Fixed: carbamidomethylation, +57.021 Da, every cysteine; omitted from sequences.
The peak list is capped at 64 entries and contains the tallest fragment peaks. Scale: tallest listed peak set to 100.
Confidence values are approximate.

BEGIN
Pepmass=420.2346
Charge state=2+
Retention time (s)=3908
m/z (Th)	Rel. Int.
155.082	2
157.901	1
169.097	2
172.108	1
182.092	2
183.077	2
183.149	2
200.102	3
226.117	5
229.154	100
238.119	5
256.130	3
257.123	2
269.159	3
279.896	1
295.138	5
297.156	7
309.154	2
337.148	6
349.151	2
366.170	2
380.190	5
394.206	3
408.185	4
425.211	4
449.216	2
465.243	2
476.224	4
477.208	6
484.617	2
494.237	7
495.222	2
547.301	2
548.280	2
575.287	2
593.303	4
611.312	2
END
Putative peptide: QAGPASVPL (95%)
Precursor mass error: -0.3 ppm
Share of listed intensity explained: 78%
Backbone bonds with an ion: 4 of 8
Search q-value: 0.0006
Source protein: Protein disulfide-isomerase A3 (PDIA3, P30101)
Cleavage: one end was not made by the enzyme
Order not shown by the fragments: Q1-A2, P4-A5, S6-V7, P8-L9
Labelled peaks: y2 (229.15), b2 (200.10), b3 (257.12), b5 (425.21), b7 (611.31), b2-H2O (182.09), b2-NH3 (183.08), b4-NH3 (337.15), b5-NH3 (408.19), b6-H2O (494.24), b6-NH3 (495.22), b7-H2O (593.30), a2 (172.11), internal GP (155.08), internal PA (169.10), internal AGP (226.12), internal PAS-H2O (238.12), internal PAS (256.13), internal AGPA (297.16)

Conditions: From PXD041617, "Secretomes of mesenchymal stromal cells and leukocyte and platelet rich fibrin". The sample analysed here came from Homo sapiens. The sample: material: L-PRF conditioned medium; extract: conditioned medium, 3 kDa ultrafiltration. The digestion used trypsin. MS/MS on LTQ Orbitrap Elite, fragmentation by HCD.